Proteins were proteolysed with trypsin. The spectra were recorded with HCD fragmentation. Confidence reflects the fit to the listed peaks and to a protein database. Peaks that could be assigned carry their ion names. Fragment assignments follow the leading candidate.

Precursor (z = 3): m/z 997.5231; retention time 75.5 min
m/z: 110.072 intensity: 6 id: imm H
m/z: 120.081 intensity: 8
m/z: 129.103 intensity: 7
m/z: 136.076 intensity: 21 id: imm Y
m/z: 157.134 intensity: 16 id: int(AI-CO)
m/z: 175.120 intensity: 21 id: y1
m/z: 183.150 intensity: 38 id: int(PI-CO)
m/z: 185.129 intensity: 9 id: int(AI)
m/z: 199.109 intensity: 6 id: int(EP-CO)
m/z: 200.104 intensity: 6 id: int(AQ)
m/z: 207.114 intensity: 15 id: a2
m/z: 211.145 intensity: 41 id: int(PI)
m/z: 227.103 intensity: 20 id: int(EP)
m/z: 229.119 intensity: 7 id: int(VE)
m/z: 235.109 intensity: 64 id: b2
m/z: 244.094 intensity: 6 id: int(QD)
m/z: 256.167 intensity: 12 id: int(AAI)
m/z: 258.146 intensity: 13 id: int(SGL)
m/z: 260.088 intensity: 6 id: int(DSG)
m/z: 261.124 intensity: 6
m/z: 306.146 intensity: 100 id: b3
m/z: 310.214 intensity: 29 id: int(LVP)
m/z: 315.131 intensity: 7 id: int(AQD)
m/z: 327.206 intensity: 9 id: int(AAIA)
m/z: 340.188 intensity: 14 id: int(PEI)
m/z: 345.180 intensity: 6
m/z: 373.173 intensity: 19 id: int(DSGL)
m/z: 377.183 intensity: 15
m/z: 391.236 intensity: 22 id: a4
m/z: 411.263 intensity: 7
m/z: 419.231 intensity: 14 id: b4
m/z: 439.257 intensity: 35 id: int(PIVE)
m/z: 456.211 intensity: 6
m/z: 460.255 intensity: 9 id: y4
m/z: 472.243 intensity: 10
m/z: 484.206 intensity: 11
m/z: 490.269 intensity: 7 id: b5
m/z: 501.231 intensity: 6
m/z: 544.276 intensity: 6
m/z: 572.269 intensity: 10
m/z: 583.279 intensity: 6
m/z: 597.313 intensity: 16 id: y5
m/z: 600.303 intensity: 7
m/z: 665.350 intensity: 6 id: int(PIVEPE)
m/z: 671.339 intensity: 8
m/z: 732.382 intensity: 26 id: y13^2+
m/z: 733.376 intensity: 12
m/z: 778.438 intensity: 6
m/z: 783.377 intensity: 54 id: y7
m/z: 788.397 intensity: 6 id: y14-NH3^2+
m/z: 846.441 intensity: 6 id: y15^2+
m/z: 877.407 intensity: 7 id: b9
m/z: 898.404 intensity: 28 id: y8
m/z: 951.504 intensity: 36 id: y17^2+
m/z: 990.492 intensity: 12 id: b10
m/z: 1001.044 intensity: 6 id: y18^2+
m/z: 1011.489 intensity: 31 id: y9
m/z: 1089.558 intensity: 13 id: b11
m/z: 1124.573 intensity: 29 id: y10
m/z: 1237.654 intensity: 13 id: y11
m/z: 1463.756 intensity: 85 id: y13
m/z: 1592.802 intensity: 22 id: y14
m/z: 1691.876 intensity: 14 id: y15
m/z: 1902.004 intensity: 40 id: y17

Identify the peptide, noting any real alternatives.
YAAIAQDSGLVPIVEPEILLDGEHGIDR
Confidence: high, 99%

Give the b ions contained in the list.
b2, b3, b4, b5, b9, b10 and b11.

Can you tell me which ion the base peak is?
For m/z 306.146, the assignment is b3: the first 3 residues (YAA), charge 1+.

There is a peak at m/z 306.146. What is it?
m/z 306.146 corresponds to b3, i.e. the first 3 residues (YAA), charge 1+.